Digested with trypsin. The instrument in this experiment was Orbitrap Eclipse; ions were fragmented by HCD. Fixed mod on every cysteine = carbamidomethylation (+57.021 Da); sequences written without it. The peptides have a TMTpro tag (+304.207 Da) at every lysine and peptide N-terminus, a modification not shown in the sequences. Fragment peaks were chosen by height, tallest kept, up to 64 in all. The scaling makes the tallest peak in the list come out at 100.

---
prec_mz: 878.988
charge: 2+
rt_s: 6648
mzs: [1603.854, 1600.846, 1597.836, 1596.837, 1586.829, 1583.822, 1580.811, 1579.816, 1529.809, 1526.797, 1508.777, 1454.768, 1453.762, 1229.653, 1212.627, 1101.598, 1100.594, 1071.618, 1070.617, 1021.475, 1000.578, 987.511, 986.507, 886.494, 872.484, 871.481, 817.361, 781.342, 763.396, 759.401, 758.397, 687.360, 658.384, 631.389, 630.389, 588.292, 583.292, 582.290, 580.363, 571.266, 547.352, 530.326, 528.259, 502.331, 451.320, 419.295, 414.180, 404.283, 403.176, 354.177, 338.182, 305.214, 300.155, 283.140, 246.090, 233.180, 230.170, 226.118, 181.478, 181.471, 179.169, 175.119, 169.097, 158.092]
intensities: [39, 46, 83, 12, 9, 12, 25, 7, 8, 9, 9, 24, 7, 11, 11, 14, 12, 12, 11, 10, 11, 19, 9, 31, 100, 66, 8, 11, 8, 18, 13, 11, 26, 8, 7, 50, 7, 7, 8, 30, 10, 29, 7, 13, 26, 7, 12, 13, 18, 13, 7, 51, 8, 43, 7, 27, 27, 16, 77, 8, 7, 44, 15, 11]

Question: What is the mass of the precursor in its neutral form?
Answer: 1755.961 Da, the result of (m/z minus 1.00728) times 2.

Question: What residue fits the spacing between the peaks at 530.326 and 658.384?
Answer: The difference is 128.058, which corresponds to glutamine (Q), residue mass 128.059.

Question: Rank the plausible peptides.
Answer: PQQIDIAVPANMR
Certainty: firm, 99%
Runners-up: none

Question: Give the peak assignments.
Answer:
y_1-NH3 158.09
y_1 175.12
int PAN 283.14
int DIA 300.16
whole tag 305.21
y_3-NH3 403.18
int PANM 414.18
a_2 502.33
b_2 530.33
y_5-NH3 571.27
y_5 588.29
a_3 630.39
b_3 658.38
y_6 687.36
y_7 758.40
y_8 871.48
b_5 886.49
y_9 986.51
b_7 1070.62
b_7 M+1 1071.62

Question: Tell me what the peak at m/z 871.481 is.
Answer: Peak m/z 871.481 -> y_8: the last 8 residues (IAVPANMR), charge 1+.